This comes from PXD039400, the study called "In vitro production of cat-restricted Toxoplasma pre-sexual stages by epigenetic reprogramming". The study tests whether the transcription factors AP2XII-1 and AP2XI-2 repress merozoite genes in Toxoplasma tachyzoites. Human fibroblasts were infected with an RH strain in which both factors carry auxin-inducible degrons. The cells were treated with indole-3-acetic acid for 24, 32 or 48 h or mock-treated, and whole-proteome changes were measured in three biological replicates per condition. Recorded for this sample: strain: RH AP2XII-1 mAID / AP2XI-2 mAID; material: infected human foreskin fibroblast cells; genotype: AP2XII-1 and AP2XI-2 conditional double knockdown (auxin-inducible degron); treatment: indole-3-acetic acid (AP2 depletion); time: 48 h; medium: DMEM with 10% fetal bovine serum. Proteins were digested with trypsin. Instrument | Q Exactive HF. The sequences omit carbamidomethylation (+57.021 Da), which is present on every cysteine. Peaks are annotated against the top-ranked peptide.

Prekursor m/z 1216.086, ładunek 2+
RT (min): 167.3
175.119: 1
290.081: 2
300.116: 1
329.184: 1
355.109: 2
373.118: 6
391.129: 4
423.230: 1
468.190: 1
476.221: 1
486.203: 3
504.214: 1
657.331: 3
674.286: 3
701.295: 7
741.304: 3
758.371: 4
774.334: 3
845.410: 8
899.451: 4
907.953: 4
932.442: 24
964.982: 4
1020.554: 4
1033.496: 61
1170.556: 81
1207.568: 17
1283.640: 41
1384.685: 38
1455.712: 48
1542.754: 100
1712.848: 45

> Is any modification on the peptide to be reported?
Negative.

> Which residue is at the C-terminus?
R, that is, arginine.

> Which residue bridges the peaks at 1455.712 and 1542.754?
Delta = 87.042; match: serine (S) (residue mass 87.032).

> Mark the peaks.
y1 +R at 175.119, y3 +TF at 423.230, y5 +SF at 657.331, y6 +T at 758.371, y7 +S at 845.410, y8 +S at 932.442, y9 +T at 1033.496, y10 +H at 1170.556, y11 +L at 1283.640, y12 +T at 1384.685, y13 +A at 1455.712, y14 +S at 1542.754, y16 +GL at 1712.848, b2 +EC at 290.081, b3 +T at 391.129, b4 +L at 504.214, b3-H2O at 373.118, b4-H2O at 486.203, b6-H2O at 701.295, p-NH3^2 at 1207.568, internal-TLN at 329.184

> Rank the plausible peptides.
ECTLNTGLSATLHTSSTSFTFR
Confidence: 99%
Could also be: -

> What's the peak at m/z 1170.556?
The peak at m/z 1170.556 is y10: the last 10 residues (HTSSTSFTFR), charge 1+.

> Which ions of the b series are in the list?
b2, b3 and b4.

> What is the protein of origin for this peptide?
SAG-related sequence protein SRS48K (TGVEG_441960, V4YIR2, Toxoplasma gondii), residues 195 to 216 (shared; other genes: 1).

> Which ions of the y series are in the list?
y1, y3, y5, y6, y7, y8, y9, y10, y11, y12, y13, y14 and y16.